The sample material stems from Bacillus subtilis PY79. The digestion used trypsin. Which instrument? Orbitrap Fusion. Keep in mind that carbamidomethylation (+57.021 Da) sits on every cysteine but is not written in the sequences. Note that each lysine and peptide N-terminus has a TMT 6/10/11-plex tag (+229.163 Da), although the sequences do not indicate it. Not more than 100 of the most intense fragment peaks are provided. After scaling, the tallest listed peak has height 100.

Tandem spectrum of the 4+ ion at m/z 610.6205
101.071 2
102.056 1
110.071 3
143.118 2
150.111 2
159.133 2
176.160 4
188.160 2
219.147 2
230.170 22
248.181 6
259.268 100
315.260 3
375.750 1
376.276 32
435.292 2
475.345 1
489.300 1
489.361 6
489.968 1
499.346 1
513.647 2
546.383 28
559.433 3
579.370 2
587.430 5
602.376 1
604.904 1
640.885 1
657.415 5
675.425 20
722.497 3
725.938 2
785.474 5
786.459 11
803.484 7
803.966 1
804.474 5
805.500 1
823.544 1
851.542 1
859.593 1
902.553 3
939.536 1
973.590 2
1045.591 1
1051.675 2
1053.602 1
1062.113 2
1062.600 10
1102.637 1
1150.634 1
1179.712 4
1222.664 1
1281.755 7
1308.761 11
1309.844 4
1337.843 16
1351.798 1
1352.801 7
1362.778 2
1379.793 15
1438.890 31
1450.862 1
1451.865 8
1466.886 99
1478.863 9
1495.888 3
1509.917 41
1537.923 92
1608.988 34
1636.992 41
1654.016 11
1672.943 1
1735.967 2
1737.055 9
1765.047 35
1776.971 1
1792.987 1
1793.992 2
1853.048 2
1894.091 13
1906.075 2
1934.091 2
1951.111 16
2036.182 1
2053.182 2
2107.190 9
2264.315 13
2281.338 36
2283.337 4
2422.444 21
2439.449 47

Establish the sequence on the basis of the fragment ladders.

The precursor is at m/z 610.6205, its charge is 4+, and its neutral mass is 2438.453 Da.

Stepping through the y ions from the C-terminus, beginning from water plus a proton (19.018):
y1 376.276: +357.258 = K(+229.16)
y2 489.361: +113.085 = L/I
y3 546.383: +57.022 = G
y4 675.425: +129.042 = E
y5 803.484: +128.059 = Q
y6 902.553: +99.069 = V
y7 973.590: +71.037 = A
y8 1102.637: +129.047 = E
y? 1853.048: +750.411 = an open gap
From: last y ion; to: whole peptide (MH+); difference: 586.41 = K(+229.16) with the terminal +229.16

Series: b; read from: N-terminus; start: a proton (1.007):
b1 587.430: +586.423 = K(+229.16) with the terminal +229.16
b3 851.542: +264.112 = possibly T + Y
b5 1337.843: +486.301 = possibly E + K(+229.16)
b6 1466.886: +129.043 = E
b7 1537.923: +71.037 = A
b8 1636.992: +99.069 = V
b9 1765.047: +128.055 = Q
b10 1894.091: +129.044 = E
b11 1951.111: +57.020 = G
MH+ - H2O - last b ion: 470.34 = possibly K(+229.16) + L/I

Partial sequence: K{264.112}{486.301}EAVQEGLK. L is written for L/I.

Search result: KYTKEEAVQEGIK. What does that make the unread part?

264.112: YT, 264.111 by calculation
486.301: K[TMT6plex]E, 486.300 by calculation
The whole peptide comes to 2438.456 Da, against 2438.453 measured.

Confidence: very high, 99%
Ions assigned:
mz,ion
1466.89,b6
1537.92,b7
1636.99,b8
1765.05,b9
1608.99,a8
376.28,y1
1438.89,a6
546.38,y3
230.17,intact tag
675.43,y4
1337.84,b5
1951.11,b11
1894.09,b10
786.46,y5-NH3
1737.06,a9
803.48,y5
489.36,y2
587.43,b1
785.47,y5-H2O
657.42,y4-H2O
1309.84,a5
559.43,a1
902.55,y6
722.50,a2
1934.09,b11-NH3
973.59,y7
1853.05,y12
101.07,immonium Q
1672.94,y11-NH3
851.54,b3
1102.64,y8
823.54,a3
604.90,b4++
102.06,immonium E
375.75,b2++